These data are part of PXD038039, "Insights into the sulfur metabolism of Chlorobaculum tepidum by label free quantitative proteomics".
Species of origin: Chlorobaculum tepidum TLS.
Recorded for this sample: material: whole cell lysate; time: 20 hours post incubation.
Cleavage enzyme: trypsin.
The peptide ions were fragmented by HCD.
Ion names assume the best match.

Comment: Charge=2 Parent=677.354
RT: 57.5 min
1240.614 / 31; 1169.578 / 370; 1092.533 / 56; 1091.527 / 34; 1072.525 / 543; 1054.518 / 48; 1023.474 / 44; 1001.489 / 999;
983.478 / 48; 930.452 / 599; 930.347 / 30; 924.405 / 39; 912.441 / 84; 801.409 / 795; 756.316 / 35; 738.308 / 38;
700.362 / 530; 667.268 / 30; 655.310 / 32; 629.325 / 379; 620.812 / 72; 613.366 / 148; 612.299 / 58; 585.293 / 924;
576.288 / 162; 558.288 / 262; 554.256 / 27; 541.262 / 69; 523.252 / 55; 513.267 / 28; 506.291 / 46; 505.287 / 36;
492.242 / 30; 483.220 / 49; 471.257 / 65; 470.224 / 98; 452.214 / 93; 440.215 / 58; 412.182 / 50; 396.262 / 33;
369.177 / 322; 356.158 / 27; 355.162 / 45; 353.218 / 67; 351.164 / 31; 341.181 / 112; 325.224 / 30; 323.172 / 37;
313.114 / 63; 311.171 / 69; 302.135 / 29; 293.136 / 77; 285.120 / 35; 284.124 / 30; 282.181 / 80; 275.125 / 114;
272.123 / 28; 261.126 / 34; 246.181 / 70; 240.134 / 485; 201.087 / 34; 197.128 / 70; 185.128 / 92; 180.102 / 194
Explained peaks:
246.181	y2
471.257	y5
558.288	y6
629.325	y7
700.362	y8
801.409	y9
930.452	y10
1001.489	y11
1072.525	y12
1169.578	y13
585.293	y13^2
1240.614	y14
620.812	y14^2
185.128	b2
282.181	b3
353.218	b4
541.262	y6-NH3
612.299	y7-NH3
912.441	y10-H2O
983.478	y11-H2O
492.242	y11-H2O^2
1054.518	y12-H2O
576.288	y13-H2O^2
325.224	a4
201.087	AE internal
240.134	APA internal
272.123	AAE internal
284.124	AET-H2O internal
302.135	AET internal
311.171	APAA internal
313.114	ASN[Ammonia-loss]G internal
369.177	PAAE internal
470.224	PAAET internal
Peptide: IAPAAETAASN[Ammonia-loss]GAVK 0.70
Measured neutral mass: 1352.693 Da